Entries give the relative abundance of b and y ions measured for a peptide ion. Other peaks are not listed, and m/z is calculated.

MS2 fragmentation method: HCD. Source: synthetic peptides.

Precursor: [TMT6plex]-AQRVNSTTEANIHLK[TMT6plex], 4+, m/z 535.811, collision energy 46
293.19 70 b3 2+
301.21 100 b1
313.71 170 y3 2+
342.72 10 b4 2+
376.28 859 y1
399.74 60 b5 2+
429.27 140 b2
443.26 50 b6 2+
489.36 979 y2
493.78 110 b7 2+
544.31 230 b8 2+
585.37 20 b3
608.83 999 b9 2+
626.42 250 y3
644.35 400 b10 2+
701.37 440 b11 2+
739.50 20 y4
798.48 20 b5
885.51 10 b6
986.56 20 b7
1087.61 20 b8
1216.65 70 b9
1287.69 20 b10
1401.73 60 b11

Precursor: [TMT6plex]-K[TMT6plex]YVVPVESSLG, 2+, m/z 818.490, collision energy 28
189.12 75 y2
276.16 21 y3
363.19 21 y4
492.23 21 y5
523.34 86 b5 2+
572.88 354 b6 2+
587.43 64 b1
637.40 709 b7 2+
680.92 623 b8 2+
688.35 258 y7
724.43 999 b9 2+
750.49 64 b2
780.97 354 b10 2+
787.42 43 y8
849.56 215 b3
948.63 655 b4
1144.75 75 b6
1273.79 54 b7
1360.82 21 b8
1447.86 21 b9

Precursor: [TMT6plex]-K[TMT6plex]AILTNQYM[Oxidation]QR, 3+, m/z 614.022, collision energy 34
175.12 290 y1
294.22 230 b1 2+
303.18 100 y2
329.74 579 b2 2+
386.28 999 b3 2+
442.82 529 b4 2+
450.21 30 y3
493.34 290 b5 2+
550.37 320 b6 2+
587.43 30 b1
613.28 30 y4
658.47 50 b2
695.93 170 b8 2+
741.33 30 y5
769.44 40 b9 2+
771.55 40 b3
833.47 20 b10 2+
855.38 30 y6
884.63 40 b4
956.43 60 y7
985.68 20 b5
1069.51 50 y8
1099.72 20 b6
1182.59 10 y9

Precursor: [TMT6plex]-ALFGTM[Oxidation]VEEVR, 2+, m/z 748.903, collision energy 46
175.12 769 y1
274.19 769 y2
301.21 999 b1
403.23 180 y3
414.29 599 b2
532.27 60 y4
561.36 270 b3
618.38 260 b4
631.34 100 y5
719.43 320 b5
866.46 30 b6

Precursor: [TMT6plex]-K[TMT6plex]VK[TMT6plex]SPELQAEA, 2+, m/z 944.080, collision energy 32
418.19 20 y4
531.28 10 y5
587.43 130 b1
678.94 589 b6 2+
686.50 60 b2
735.49 390 b7 2+
757.37 30 y7
799.52 999 b8 2+
835.03 470 b9 2+
844.40 10 y8
899.56 729 b10 2+
1043.75 60 b3
1130.79 60 b4
1201.66 60 y9
1300.73 60 y10
1356.88 40 b6
1469.97 20 b7

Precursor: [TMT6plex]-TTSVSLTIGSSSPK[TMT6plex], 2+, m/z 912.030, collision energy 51
331.22 789 b1
376.28 360 y1
432.27 639 b2
473.33 450 y2
503.29 30 y8 2+
519.30 999 b3
560.36 70 y3
618.37 360 b4
647.39 20 y4
705.40 460 b5
734.42 10 y5
818.48 60 b6
919.53 30 b7

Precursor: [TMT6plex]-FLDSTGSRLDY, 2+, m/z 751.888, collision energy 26
297.11 26 y2
377.24 77 b1
490.32 64 b2
547.30 102 b8 2+
603.84 38 b9 2+
605.35 448 b3
661.35 999 b10 2+
692.38 26 b4
710.35 13 y6
793.43 38 b5
811.39 13 y7
850.45 38 b6
898.43 512 y8
937.48 26 b7
1013.45 77 y9
1126.54 102 y10

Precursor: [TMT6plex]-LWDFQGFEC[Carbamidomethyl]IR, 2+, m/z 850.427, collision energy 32
175.12 260 y1
288.20 50 y2
343.25 629 b1
448.23 210 y3
529.33 190 b2
577.28 50 y4
644.36 999 b3
724.34 40 y5
781.37 180 y6
791.43 140 b4
909.42 110 y7
919.49 190 b5
976.51 170 b6
1056.49 969 y8
1123.58 130 b7
1171.52 300 y9
1252.62 230 b8
1357.60 629 y10
1412.65 110 b9
1525.73 120 b10

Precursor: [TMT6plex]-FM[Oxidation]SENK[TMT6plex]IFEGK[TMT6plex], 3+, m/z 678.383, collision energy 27
376.28 120 y1
377.24 310 b1
433.30 779 y2
524.27 80 b2
562.34 320 y3
590.38 190 y6 2+
606.33 549 b6 2+
647.40 729 y7 2+
662.87 999 b7 2+
709.41 609 y4
711.92 250 y8 2+
736.40 240 b8 2+
755.44 240 y9 2+
800.93 420 b9 2+
822.49 180 y5
828.96 150 y10 2+

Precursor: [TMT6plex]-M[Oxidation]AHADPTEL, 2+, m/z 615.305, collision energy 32
132.10 20 y1
261.14 50 y2
328.67 50 b4 2+
362.19 60 y3
377.21 30 b1
386.19 999 b5 2+
434.71 170 b6 2+
448.24 50 b2
459.24 470 y4
485.24 280 b7 2+
549.76 440 b8 2+
585.30 150 b3
656.34 140 b4
771.37 519 b5
969.47 20 b7

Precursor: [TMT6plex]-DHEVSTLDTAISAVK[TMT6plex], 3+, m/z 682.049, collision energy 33
306.15 120 b3 2+
345.20 30 b1
355.69 220 b4 2+
376.28 529 y1
399.20 140 b5 2+
449.73 200 b6 2+
475.34 599 y2
482.26 60 b2
506.27 90 b7 2+
546.38 450 y3
563.78 579 b8 2+
611.30 160 b3
614.31 370 b9 2+
633.41 999 y4
649.82 130 b10 2+
706.37 10 b11 2+
710.37 210 b4
746.50 310 y5
749.88 10 b12 2+
797.40 80 b5
817.53 70 y6
898.45 60 b6
918.58 40 y7
1011.53 40 b7
1033.61 40 y8
1126.56 50 b8
1227.61 20 b9
1298.64 30 b10

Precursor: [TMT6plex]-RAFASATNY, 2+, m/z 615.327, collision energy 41
182.08 500 y1
296.12 180 y2
338.21 200 b4 2+
381.73 999 b5 2+
386.27 390 b1
417.25 669 b6 2+
457.31 100 b2
467.77 450 b7 2+
524.79 360 b8 2+
604.38 200 b3
675.41 310 b4
762.45 869 b5
833.48 609 b6
934.53 240 b7
1048.57 260 b8

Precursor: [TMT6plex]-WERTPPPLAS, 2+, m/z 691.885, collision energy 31
106.05 20 y1
177.09 80 y2
416.25 70 b1
450.25 30 b5 2+
484.28 200 y5
498.78 370 b6 2+
545.29 90 b2
547.30 330 b7 2+
581.33 390 y6
603.85 729 b8 2+
639.36 999 b9 2+
682.38 20 y7
701.39 80 b3
802.44 170 b4
838.48 70 y8
899.49 10 b5
967.52 80 y9
1206.68 60 b8

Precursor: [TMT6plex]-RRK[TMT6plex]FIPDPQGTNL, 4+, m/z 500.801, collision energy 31
132.10 90 y1
246.14 40 y2
457.96 999 b7 3+
490.31 30 b8 3+
533.00 240 b9 3+
552.00 230 b10 3+
585.69 150 b11 3+
623.70 559 b12 3+
629.33 20 y6
686.43 649 b7 2+
734.96 10 b8 2+
798.99 10 b9 2+
827.50 20 b10 2+
878.03 10 b11 2+